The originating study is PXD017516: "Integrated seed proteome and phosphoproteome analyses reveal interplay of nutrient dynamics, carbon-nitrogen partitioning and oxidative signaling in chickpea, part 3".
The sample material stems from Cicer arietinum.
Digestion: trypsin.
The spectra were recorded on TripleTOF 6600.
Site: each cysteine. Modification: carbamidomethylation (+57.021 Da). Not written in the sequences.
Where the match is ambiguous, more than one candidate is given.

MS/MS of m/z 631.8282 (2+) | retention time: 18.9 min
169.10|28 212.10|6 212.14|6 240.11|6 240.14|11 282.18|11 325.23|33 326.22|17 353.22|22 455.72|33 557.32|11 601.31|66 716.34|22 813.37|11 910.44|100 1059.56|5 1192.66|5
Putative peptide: APAIPPDPNSQR (good, 90%)
Mods: none | Molecular formula: C54H87N17O18 | Calculated mass: 1261.6415 Da | Precursor mass error: +0.3 ppm | Share of listed intensity explained: 78% | Taxon: Cicer arietinum | Residues whose order the peaks leave open: A1-P2, A3-I4, P8-R12
Fragment ions: 910.44 -> y8; 601.31 -> y5; 455.72 -> y8++; 169.10 -> b2; 353.22 -> b4; 716.34 -> y6; 282.18 -> internal PAI; 813.37 -> y7; 212.10 -> internal PN; 212.14 -> a3